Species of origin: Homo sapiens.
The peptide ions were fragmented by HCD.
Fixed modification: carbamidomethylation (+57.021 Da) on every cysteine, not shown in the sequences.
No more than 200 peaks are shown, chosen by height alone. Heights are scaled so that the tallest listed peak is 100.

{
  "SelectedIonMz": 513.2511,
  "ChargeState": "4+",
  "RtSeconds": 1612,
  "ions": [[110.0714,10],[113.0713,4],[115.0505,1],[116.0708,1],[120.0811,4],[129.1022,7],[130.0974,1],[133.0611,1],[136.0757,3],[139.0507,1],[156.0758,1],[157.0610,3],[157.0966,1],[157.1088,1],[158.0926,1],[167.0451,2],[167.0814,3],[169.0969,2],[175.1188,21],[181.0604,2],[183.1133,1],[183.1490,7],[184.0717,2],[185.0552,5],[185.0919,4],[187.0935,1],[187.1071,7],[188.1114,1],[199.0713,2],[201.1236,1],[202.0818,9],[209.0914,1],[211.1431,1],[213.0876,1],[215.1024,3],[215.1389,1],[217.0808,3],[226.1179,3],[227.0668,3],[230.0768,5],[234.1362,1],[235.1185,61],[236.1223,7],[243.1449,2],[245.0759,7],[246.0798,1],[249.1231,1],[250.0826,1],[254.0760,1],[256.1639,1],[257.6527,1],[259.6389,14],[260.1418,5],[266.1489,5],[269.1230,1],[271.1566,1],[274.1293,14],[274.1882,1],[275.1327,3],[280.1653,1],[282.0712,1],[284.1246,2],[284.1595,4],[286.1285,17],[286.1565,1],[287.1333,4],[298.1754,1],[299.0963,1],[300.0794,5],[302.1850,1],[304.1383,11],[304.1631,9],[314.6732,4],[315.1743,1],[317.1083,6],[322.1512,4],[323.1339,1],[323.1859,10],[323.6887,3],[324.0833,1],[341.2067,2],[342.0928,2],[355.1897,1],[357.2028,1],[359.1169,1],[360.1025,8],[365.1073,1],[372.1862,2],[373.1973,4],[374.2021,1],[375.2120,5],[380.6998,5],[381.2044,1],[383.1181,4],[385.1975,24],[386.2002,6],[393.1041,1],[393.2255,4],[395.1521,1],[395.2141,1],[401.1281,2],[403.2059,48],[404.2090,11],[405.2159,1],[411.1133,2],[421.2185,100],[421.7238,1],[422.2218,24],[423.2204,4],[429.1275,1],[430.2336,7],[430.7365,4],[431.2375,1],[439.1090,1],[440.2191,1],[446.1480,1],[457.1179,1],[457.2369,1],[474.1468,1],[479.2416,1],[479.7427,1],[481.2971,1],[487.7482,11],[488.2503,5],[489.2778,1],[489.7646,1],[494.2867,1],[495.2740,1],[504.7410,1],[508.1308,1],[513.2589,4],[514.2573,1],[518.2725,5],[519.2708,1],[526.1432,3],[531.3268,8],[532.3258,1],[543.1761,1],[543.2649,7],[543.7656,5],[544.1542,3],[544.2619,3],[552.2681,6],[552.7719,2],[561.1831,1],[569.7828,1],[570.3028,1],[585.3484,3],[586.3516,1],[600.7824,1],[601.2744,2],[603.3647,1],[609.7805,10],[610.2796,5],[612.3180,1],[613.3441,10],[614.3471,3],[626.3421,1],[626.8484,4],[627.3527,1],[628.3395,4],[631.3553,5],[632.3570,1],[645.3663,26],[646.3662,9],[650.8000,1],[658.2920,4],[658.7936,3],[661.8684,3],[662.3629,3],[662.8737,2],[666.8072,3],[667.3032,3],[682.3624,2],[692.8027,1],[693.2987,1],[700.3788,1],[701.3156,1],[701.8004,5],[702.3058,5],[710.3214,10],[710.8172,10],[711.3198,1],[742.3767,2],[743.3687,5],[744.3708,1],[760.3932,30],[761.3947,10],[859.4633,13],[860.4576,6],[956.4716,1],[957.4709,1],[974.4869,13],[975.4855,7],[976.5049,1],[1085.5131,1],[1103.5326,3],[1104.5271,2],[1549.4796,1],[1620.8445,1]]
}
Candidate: HPSVPISNDEDVDNKVER (0.99)
PTMs: none | Calculated monoisotopic mass: 2048.9763 Da | Error: -0.5 ppm | Explained intensity: 76% | Bonds covered: 15 of 17 | Precursor neutral mass: 2048.975 Da | Stretches of unproven order: H1-P2, K15-V16
Marked peaks: y1 = 175.1188; y2 = 304.1631; y4 = 531.3268; y5 = 645.3663; y5(2+) = 323.1859; y6 = 760.3932; y6(2+) = 380.6998; y7 = 859.4633; y7(2+) = 430.2336; y8 = 974.4869; y8(2+) = 487.7482; y9 = 1103.5326; y9(2+) = 552.2681; y10(2+) = 609.7805; y11(2+) = 666.8072; y12(2+) = 710.3214; b2 = 235.1185; b3 = 322.1512; b4 = 421.2185; b5 = 518.2725; b5(2+) = 259.6389; b6 = 631.3553; y1-18 = 157.1088; y1-17 = 158.0926; y4-17(2+) = 257.6527; y5-17 = 628.3395; y5-17(2+) = 314.6732; y6-18 = 742.3767; y6-17 = 743.3687; y6-17(2+) = 372.1862; y8-18 = 956.4716; y8-17 = 957.4709; y9-18 = 1085.5131; y9-18(2+) = 543.2649; y10-18(2+) = 600.7824; y10-17(2+) = 601.2744; y11-17(2+) = 658.2920; y12-18(2+) = 701.3156; y12-17(2+) = 701.8004; b3-18 = 304.1383; b4-18 = 403.2059; b6-18 = 613.3441; b7-18 = 700.3788; a4 = 393.2255; a6 = 603.3647; internal PS-28 = 157.0966; internal PS-18 = 167.0814; internal SV-18 = 169.0969; internal IS-18 = 183.1133; internal PI-28 = 183.1490; internal SN-18 = 184.0717; internal PS = 185.0919; internal SV = 187.1071; internal IS = 201.1236; internal SN = 202.0818; internal PI = 211.1431; internal DV = 215.1024; internal DE-28 = 217.0808; internal DE-18 = 227.0668; internal ND = 230.0768; internal NK = 243.1449; internal DE = 245.0759; internal PSV-18 = 266.1489; internal PIS-18 = 280.1653; internal PSV = 284.1595; internal PIS = 298.1754; internal SND-18 = 299.0963; internal SND = 317.1083; internal DED-18 = 342.0928; internal NDE = 359.1169; internal DED = 360.1025; internal SNDE = 446.1480; internal VDNK = 457.2369; internal NDED = 474.1468; immonium H = 110.0714; internal SV iso1 = 188.1114; b2 iso1 = 236.1223; internal DE iso1 = 246.0798; b5(2+) iso1 = 260.1418; y5-17(2+) iso1 = 315.1743; y5(2+) iso1 = 323.6887; y6(2+) iso1 = 381.2044; b4-18 iso1 = 404.2090; b4-18 iso2 = 405.2159; b4 iso1 = 422.2218; y7(2+) iso1 = 430.7365; y7(2+) iso2 = 431.2375; y8(2+) iso1 = 488.2503; b5 iso1 = 519.2708; y4 iso1 = 532.3258; y9-18(2+) iso1 = 543.7656; y9(2+) iso1 = 552.7719; y10(2+) iso1 = 610.2796; b6-18 iso1 = 614.3471; b6 iso1 = 632.3570; y5 iso1 = 646.3662; y11-17(2+) iso1 = 658.7936; y11(2+) iso1 = 667.3032; y12-17(2+) iso1 = 702.3058; y12(2+) iso1 = 710.8172; y12(2+) iso2 = 711.3198; y6-17 iso1 = 744.3708; y6 iso1 = 761.3947; y8 iso1 = 975.4855; y9 iso1 = 1104.5271